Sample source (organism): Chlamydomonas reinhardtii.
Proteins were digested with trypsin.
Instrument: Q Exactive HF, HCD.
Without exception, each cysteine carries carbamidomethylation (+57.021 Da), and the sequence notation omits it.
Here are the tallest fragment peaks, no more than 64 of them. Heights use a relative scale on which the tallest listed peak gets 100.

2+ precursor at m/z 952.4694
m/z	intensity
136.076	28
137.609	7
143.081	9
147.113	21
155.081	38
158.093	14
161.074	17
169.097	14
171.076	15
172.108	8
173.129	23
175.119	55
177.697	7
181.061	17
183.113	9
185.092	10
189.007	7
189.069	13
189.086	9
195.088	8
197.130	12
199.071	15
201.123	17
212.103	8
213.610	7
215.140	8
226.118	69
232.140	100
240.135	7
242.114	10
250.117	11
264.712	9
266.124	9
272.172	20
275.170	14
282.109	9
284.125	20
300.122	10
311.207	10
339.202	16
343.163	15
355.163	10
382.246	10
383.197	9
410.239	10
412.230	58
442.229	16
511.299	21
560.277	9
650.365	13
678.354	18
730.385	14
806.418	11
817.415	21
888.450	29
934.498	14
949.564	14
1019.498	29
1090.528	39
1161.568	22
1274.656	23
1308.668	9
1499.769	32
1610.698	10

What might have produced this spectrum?
ESTSPGALAAMASGLGGVDGR
Assignment confidence: 0.99

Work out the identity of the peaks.
y1 (175.119) | y2 (232.140) | y6 (560.277) | y8 (730.385) | y9 (817.415) | y10 (888.450) | y11 (1019.498) | y12 (1090.528) | y13 (1161.568) | y14 (1274.656) | y17 (1499.769) | y1-NH3 (158.093) | b2-H2O (199.071) | b3-H2O (300.122) | a2 (189.086) | int(PGA) (226.118) | int(SPG) (242.114) | int(PGAL) (339.202) | int(TSPG) (343.163) | int(PGALA) (410.239)

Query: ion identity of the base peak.
m/z 232.140 corresponds to y2, i.e. the last 2 residues (GR), charge 1+.

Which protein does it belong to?
Uncharacterized protein (CHLRE_13g562250v5, A0A2K3CZ11), residues 835 to 855.

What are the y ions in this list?
y1, y2, y6, y8, y9, y10, y11, y12, y13, y14 and y17.